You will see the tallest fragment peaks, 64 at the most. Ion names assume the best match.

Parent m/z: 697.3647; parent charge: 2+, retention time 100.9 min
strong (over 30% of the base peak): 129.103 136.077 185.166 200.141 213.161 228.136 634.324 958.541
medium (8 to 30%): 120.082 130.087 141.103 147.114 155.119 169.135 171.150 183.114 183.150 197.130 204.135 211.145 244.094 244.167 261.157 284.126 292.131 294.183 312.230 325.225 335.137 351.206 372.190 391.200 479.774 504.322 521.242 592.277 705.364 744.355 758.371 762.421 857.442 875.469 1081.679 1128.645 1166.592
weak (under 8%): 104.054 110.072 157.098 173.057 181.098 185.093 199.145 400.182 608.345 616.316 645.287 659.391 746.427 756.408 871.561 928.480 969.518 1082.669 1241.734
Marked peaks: y1+ 147.114; y2+ 261.157; y4+ 521.242; y5+ 592.277; y6+ 705.364; y8+ 875.469; y10+ 1166.592; b2+ 228.136; b3+ 391.200; y1-H2O+ 129.103; y1-NH3+ 130.087; y3-H2O+ 372.190; a2+ 200.141; immonium M 104.054; immonium Y 136.077
Proposed sequence: NIYQGLIAMENK - 0.99
PTMs: none | Formula: C61H100N16O19S | Monoisotopic mass: 1392.7071 Da | Mass error: +5.5 ppm | Intensity explained: 35% | Protein match: Large ribosomal subunit protein mL60 (CAALFM_C201740CA, Q5ALU1) | Protein positions: 40-51 | Protein's organism: Candida albicans | Precursor neutral mass: 1392.715 Da

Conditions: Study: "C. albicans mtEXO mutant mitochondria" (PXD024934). The sample under study is from Candida albicans. The peptides come from proteins digested with trypsin. The instrument was LTQ Orbitrap Elite, and the fragmentation method was HCD.